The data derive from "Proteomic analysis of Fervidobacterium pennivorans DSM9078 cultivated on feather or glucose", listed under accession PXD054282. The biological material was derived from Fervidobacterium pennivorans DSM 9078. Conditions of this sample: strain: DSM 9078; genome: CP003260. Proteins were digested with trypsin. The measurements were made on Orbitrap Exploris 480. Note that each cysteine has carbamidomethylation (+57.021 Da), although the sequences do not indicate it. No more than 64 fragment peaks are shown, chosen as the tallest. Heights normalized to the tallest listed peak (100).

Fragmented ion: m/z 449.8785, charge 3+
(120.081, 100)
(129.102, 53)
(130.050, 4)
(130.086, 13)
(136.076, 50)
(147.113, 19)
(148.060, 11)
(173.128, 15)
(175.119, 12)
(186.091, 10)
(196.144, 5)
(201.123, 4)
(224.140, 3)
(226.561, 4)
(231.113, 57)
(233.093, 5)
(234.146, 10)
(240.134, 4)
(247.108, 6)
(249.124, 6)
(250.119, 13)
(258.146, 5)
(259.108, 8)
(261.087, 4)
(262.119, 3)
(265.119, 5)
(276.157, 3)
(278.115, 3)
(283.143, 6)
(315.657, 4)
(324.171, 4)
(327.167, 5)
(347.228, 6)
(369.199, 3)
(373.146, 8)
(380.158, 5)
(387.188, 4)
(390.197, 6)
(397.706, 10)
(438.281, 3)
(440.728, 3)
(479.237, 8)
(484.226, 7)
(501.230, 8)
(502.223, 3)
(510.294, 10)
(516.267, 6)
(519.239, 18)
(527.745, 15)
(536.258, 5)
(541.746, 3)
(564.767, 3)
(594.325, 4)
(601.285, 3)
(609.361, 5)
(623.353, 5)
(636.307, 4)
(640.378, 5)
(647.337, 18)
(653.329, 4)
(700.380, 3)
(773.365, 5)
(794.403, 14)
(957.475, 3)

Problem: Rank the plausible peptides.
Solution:
#1 EFNYFKENEK [confident, 99%]

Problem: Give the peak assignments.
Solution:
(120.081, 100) [immonium F]
(129.102, 53) [y1-H2O]
(130.050, 4) [?]
(130.086, 13) [y1-NH3]
(136.076, 50) [immonium Y]
(147.113, 19) [y1]
(148.060, 11) [?]
(173.128, 15) [?]
(175.119, 12) [?]
(186.091, 10) [?]
(196.144, 5) [?]
(201.123, 4) [?]
(224.140, 3) [?]
(226.561, 4) [?]
(231.113, 57) [?]
(233.093, 5) [?]
(234.146, 10) [?]
(240.134, 4) [?]
(247.108, 6) [?]
(249.124, 6) [a2]
(250.119, 13) [NY-CO internal]
(258.146, 5) [y2-H2O]
(259.108, 8) [b2-H2O]
(261.087, 4) [?]
(262.119, 3) [FN internal]
(265.119, 5) [?]
(276.157, 3) [y2]
(278.115, 3) [NY internal]
(283.143, 6) [?]
(315.657, 4) [y5-NH3++]
(324.171, 4) [y5++]
(327.167, 5) [?]
(347.228, 6) [?]
(369.199, 3) [?]
(373.146, 8) [b3-H2O]
(380.158, 5) [?]
(387.188, 4) [?]
(390.197, 6) [y3]
(397.706, 10) [y6++]
(438.281, 3) [?]
(440.728, 3) [?]
(479.237, 8) [y7++]
(484.226, 7) [?]
(501.230, 8) [y4-H2O]
(502.223, 3) [?]
(510.294, 10) [?]
(516.267, 6) [?]
(519.239, 18) [y4]
(527.745, 15) [?]
(536.258, 5) [y8++]
(541.746, 3) [?]
(564.767, 3) [?]
(594.325, 4) [?]
(601.285, 3) [y9-NH3++]
(609.361, 5) [?]
(623.353, 5) [?]
(636.307, 4) [?]
(640.378, 5) [?]
(647.337, 18) [y5]
(653.329, 4) [?]
(700.380, 3) [?]
(773.365, 5) [?]
(794.403, 14) [y6]
(957.475, 3) [y7]